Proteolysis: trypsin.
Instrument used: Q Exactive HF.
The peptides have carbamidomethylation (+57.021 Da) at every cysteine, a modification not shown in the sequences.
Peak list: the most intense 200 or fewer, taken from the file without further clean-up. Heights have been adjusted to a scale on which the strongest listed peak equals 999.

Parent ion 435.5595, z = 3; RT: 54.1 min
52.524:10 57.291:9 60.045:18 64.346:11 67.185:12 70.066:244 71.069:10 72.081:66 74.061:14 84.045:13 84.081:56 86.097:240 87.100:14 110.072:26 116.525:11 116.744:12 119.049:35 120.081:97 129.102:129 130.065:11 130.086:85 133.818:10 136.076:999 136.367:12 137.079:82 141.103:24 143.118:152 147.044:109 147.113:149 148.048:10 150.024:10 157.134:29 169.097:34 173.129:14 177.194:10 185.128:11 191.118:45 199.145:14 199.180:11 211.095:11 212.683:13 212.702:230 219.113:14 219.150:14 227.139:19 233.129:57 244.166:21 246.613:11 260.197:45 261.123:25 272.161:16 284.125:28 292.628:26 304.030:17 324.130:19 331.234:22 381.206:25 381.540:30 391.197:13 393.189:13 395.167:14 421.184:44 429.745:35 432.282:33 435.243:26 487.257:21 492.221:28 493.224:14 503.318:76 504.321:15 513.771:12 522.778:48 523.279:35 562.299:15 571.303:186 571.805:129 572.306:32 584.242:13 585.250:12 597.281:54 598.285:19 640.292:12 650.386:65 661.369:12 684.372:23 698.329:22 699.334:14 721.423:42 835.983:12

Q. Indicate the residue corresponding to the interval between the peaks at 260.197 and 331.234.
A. Subtraction gives 71.037, which matches the residue mass of alanine (A) (71.037).

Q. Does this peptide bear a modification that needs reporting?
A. Modifications to report: none.

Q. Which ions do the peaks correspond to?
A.
- y1 +K, 147.113
- y1 2+, 74.061
- y2 +L, 260.197
- y3 +A, 331.234
- y4 +T, 432.282
- y5 +A, 503.318
- y6 +F, 650.386
- y7 +A, 721.423
- y8 2+ +H, 429.745
- y9 2+ +D, 487.257
- y10 2+ +A, 522.778
- y11 2+ +P, 571.303
- y11 3+, 381.206
- b2 +YP, 261.123
- b5 +ADH, 584.242
- b5 2+, 292.628
- y1-H2O, 129.102
- y1-NH3, 130.086
- y10-H2O 2+, 513.771
- y11-H2O 2+, 562.299
- a2, 233.129
- internal-PA-CO, 141.103
- internal-AL-CO, 157.134
- internal-PA, 169.097
- internal-AL, 185.128
- internal-AF-CO, 191.118
- internal-AF, 219.113
- internal-PAD, 284.125
- internal-ADH, 324.130
- internal-AFAT, 391.197
- internal-ADHA, 395.167
- internal-PADH, 421.184
- internal-PADHA, 492.221
- imm(P), 70.066
- imm(K-NH3), 84.081
- imm(L/I), 86.097
- imm(H), 110.072
- imm(F), 120.081
- imm(Y), 136.076
- imm(P) 13C, 71.069
- imm(L/I) 13C, 87.100
- imm(Y) 13C, 137.079
- y11 3+ 13C, 381.540
- internal-PADHA 13C, 493.224
- y5 13C, 504.321
- y10 2+ 13C, 523.279
- y11 2+ 13C, 571.805
- y11 2+ 13C2, 572.306

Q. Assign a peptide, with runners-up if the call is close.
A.
1. YPADHAFATALK, 99%